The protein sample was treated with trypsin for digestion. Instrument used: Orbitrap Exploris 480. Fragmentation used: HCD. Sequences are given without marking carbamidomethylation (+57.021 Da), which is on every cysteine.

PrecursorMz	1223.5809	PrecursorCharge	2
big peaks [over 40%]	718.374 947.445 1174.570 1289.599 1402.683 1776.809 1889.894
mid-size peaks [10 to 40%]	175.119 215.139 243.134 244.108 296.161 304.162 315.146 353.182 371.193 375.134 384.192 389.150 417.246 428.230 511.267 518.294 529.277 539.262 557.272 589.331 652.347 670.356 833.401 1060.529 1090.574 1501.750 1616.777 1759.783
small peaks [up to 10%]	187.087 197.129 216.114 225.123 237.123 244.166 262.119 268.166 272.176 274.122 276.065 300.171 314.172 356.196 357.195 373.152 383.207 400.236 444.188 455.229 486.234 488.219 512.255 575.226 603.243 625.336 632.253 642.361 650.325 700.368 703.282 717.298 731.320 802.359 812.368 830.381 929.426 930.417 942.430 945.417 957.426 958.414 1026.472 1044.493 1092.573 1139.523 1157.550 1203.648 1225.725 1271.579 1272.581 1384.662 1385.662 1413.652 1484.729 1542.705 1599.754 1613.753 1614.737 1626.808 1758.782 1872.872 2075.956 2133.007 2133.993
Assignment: ELAGWICDVLDNINDEATIER - 99%
Molecular formula: C104H164N28O38S
Calculated monoisotopic mass: 2445.1482 Da
Order taken from the database: E1-L2
Peak annotations: [(175.119, "y_1+"), (215.139, "a_2+"), (216.114, "int. GW-CO"), (225.123, "b_2-H2O+"), (243.134, "b_2+"), (244.108, "int. GW"), (272.176, "int. WI-CO"), (274.122, "int. IC"), (276.065, "int. CD"), (296.161, "b_3-H2O+"), (300.171, "int. WI"), (304.162, "y_2+"), (314.172, "b_3+"), (315.146, "int. AGW"), (353.182, "b_4-H2O+"), (357.195, "int. GWI"), (371.193, "b_4+"), (375.134, "int. CDV"), (389.150, "int. ICD"), (417.246, "y_3+"), (428.230, "int. LAGW"), (488.219, "int. ICDV"), (518.294, "y_4+"), (529.277, "a_5+"), (539.262, "b_5-H2O+"), (557.272, "b_5+"), (575.226, "int. WICD"), (589.331, "y_5+"), (642.361, "a_6+"), (652.347, "b_6-H2O+"), (670.356, "b_6+"), (700.368, "y_6-H2O+"), (718.374, "y_6+"), (830.381, "b_7+"), (833.401, "y_7+"), (929.426, "y_8-H2O+"), (930.417, "y_8-NH3+"), (945.417, "b_8+"), (947.445, "y_8+"), (1026.472, "b_9-H2O+"), (1044.493, "b_9+"), (1060.529, "y_9+"), (1174.570, "y_10+"), (1271.579, "y_11-H2O+"), (1289.599, "y_11+"), (1384.662, "y_12-H2O+"), (1385.662, "y_12-NH3+"), (1402.683, "y_12+"), (1484.729, "y_13-NH3+"), (1501.750, "y_13+"), (1599.754, "y_14-NH3+"), (1613.753, "b_14+"), (1616.777, "y_14+"), (1759.783, "y_15-NH3+"), (1776.809, "y_15+"), (1872.872, "y_16-NH3+"), (1889.894, "y_16+"), (2075.956, "y_17+"), (2133.007, "y_18+"), (2133.993, "y_18+ iso1")]